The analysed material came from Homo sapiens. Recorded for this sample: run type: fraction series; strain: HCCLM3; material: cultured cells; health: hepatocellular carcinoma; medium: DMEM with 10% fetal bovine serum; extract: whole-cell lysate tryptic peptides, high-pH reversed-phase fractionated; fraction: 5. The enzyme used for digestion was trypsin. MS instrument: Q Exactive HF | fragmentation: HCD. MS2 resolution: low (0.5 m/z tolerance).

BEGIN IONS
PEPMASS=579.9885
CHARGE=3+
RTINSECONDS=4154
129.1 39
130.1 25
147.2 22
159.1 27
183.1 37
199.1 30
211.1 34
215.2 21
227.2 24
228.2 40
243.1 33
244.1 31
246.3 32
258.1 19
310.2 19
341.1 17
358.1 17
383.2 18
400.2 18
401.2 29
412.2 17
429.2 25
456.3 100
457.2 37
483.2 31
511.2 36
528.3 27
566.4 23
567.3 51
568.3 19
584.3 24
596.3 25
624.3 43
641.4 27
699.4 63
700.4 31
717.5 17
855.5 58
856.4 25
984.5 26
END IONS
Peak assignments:
y4	456.3
y6	699.4
y8	855.5
y5-NH3	567.3
b6-NH3	624.3
y2-H2O	228.2
b2	129.1
y4 13C	457.2
b5-NH3 or b10-H2O(2+)	511.2
b3	243.1
y2	246.3
y6 13C	700.4
a4	401.2
W immonium	159.1
b6	641.4
b5	528.3
y9	984.5
y8 13C	856.4
b4	429.2
y5	584.3
y5-H2O	566.4
y1	147.2
b4(2+) or a3	215.2
y5-NH3 13C	568.3
b4-NH3	412.2
Peptide call: AGNWVLIEGVDQPIVK, probability 99%
Chemical formula: C80H128N20O23
Calculated mass: 1736.9461 Da
Mass error: -1.4 ppm
Explained intensity: 71%
Bonds covered: 12 of 15
From protein: 116 kDa U5 small nuclear ribonucleoprotein component (EFTUD2, Q15029)
Species: Homo sapiens
Measured neutral mass: 1736.944 Da
Peptide ends: one end was not made by the enzyme
Stretches of unproven order: A1-G2, G9-V10, P13-I14